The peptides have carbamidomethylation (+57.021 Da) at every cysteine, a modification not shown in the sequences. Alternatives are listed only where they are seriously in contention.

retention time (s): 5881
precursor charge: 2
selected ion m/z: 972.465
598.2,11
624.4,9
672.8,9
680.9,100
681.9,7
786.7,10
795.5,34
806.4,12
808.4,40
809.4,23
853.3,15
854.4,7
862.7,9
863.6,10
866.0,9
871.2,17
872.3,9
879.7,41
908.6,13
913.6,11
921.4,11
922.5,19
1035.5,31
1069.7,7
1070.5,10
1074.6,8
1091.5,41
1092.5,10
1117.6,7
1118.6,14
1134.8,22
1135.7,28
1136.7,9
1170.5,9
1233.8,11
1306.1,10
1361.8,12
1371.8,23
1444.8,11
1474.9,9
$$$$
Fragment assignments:
* 808.4 = y6+
* 1091.5 = y8+ +PW
* 624.4 = y9++ +R
* 680.9 = y10++ +I
* 795.5 = y12++ +ND
* 853.3 = b7+
* 1074.6 = y8-NH3+
* 809.4 = y6+ isotope
* 854.4 = b7+ isotope
* 1092.5 = y8+ isotope
Peptide call: [Formyl]-NPDNDIRPWCFVLNR
Probability correct: 35%
Neutral mass: 1942.915 Da

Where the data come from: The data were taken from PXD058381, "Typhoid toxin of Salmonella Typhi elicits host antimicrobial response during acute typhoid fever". The material is from Homo sapiens. Recorded for this sample: material: blood plasma, immunodepleted of 14 abundant proteins. The proteins underwent trypsin digestion. Measured on LTQ Orbitrap Elite (CID). The fragment scans are low resolution (about ±0.5 m/z).